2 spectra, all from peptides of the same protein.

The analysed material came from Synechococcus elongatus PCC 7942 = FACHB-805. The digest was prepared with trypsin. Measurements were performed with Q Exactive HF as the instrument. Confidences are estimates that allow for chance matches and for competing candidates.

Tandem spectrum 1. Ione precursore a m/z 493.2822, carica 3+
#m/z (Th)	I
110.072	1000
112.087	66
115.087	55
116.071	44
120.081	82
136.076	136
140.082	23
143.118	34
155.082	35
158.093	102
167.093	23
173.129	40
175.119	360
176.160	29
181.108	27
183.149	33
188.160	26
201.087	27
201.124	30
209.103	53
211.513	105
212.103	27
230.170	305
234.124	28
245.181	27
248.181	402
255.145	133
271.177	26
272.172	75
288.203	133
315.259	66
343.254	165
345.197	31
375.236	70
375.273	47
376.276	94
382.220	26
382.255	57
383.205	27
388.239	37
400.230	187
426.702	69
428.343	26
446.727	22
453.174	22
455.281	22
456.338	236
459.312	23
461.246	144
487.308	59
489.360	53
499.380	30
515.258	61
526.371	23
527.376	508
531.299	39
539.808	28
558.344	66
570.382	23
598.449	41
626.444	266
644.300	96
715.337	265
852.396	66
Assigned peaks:
110.072 → imm H
527.376 → b3
175.119 → y1
230.170 → tag ion
626.444 → b4
715.337 → y6
456.338 → b2
400.230 → y3
343.254 → b1
255.145 → y2-NH3
158.093 → y1-NH3
644.300 → y5
272.172 → y2
426.702 → y7++
852.396 → y7
112.087 → imm R-NH3
315.259 → a1
515.258 → y4
382.255 → b5++
209.103 → int. HA
598.449 → a4
499.380 → a3
539.808 → b8++
201.087 → int. AE
383.205 → y3-NH3
181.108 → int. HA-CO
428.343 → a2
382.220 → y3-H2O
453.174 → int. HAED
Assignment: (tmt)-LIAVHAEDQPR
Est. probability: 0.99

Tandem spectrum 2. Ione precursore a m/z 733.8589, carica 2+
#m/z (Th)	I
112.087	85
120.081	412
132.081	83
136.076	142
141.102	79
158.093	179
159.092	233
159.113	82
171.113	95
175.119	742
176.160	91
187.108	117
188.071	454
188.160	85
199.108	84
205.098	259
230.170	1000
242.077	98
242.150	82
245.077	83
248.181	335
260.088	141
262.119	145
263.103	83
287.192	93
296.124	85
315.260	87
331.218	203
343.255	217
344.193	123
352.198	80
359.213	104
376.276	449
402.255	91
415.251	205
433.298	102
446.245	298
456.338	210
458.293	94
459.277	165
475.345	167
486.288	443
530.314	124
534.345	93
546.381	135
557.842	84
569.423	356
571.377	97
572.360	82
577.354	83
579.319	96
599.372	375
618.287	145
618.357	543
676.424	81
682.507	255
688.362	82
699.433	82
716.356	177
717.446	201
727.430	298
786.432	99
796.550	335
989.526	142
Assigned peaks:
230.170 → tag ion
486.288 → b3
120.081 → imm F
599.372 → b4
727.430 → b5
205.098 → y1
159.092 → imm W
415.251 → b2
262.119 → y2
989.526 → b7
571.377 → a4
458.293 → a3
287.192 → b1
699.433 → a5
Assignment: (tmt)-GQALQFDESGW
Est. probability: 0.99

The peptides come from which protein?
Dihydroorotase, multifunctional complex type (Synpcc7942_0488, Q31QZ9).

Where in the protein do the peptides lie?
LIAVHAEDQPR (174-184), GQALQFDESGW (432-442).

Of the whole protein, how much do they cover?
22 of the 442 residues, or 5%.